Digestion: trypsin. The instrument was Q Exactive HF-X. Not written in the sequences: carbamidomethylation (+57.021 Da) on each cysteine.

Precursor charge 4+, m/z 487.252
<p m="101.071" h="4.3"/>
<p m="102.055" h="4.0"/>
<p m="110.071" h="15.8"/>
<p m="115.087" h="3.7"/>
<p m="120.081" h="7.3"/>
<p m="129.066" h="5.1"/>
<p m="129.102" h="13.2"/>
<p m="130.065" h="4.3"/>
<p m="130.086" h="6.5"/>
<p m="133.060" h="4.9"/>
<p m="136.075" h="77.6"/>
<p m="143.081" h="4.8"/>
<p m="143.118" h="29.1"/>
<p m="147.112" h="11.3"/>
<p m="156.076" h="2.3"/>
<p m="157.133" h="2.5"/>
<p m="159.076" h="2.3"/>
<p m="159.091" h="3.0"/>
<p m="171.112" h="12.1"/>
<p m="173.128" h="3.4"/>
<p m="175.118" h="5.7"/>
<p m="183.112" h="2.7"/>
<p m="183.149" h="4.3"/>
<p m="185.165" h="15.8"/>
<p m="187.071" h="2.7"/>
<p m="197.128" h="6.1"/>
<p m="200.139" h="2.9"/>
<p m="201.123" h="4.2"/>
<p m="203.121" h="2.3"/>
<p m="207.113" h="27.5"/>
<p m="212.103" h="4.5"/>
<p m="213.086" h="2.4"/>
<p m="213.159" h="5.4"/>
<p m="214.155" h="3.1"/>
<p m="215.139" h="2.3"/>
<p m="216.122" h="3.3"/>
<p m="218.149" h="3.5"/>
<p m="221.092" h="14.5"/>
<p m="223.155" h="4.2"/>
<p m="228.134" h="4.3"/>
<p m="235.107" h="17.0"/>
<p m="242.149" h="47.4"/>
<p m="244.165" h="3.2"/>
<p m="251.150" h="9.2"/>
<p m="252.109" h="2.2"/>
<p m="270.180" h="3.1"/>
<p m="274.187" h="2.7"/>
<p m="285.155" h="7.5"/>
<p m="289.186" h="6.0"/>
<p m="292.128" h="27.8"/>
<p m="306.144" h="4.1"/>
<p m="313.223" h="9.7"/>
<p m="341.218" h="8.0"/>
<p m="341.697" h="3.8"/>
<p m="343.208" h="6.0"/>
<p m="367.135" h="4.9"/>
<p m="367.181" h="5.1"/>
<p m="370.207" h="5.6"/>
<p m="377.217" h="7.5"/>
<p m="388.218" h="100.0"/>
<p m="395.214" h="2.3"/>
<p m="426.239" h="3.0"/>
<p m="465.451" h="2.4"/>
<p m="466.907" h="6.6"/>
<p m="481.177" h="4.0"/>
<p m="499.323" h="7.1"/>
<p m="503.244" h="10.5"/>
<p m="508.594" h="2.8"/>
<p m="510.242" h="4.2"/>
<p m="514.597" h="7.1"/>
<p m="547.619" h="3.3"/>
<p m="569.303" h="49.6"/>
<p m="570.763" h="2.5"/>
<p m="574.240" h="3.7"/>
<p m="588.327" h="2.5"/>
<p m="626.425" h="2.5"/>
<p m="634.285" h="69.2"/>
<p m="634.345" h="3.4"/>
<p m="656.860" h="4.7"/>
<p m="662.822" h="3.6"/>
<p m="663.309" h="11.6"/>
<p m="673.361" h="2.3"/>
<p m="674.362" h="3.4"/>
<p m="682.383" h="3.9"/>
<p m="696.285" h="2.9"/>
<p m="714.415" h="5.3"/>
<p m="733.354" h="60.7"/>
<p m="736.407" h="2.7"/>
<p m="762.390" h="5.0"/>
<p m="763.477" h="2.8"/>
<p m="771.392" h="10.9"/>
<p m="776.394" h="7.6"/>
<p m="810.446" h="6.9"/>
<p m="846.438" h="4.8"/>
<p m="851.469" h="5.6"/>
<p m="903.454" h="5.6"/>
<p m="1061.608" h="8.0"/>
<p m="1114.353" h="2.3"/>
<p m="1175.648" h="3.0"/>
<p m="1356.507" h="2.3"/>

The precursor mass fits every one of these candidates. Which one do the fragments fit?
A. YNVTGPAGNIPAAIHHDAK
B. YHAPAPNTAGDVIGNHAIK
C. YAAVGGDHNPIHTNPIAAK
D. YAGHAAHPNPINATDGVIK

Best fit: C
The b and y ions that match come to 2 for A, 1 for B, 17 for C and 3 for D.

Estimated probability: 0.99
Fragment assignments: 110.07 [H immonium], 129.10 [y1-H2O], 130.09 [y1-NH3], 136.08 [Y immonium], 147.11 [y1], 200.14 [y2-H2O], 201.12 [y2-NH3], 207.11 [a2], 218.15 [y2], 228.13 [internal AVG], 235.11 [b2], 285.16 [internal AVGG], 289.19 [y3], 306.14 [b3], 367.14 [internal DHN], 426.24 [y8 2+], 499.32 [y5], 514.60 [y15 3+], 547.62 [y16 3+], 588.33 [y11 2+], 634.29 [b7], 656.86 [y12 2+], 714.42 [y7], 762.39 [y15-H2O 2+], 771.39 [y15 2+], 851.47 [y8], 1061.61 [y10], 1175.65 [y11]
Looks chimeric with: AGLVMDPGSK/2 at m/z 487.75, with 129.07 [b2], 242.15 [b3], 341.22 [b4], 388.22 [y4], 503.24 [y5], 733.35 [y7], 846.44 [y8], 903.45 [y9]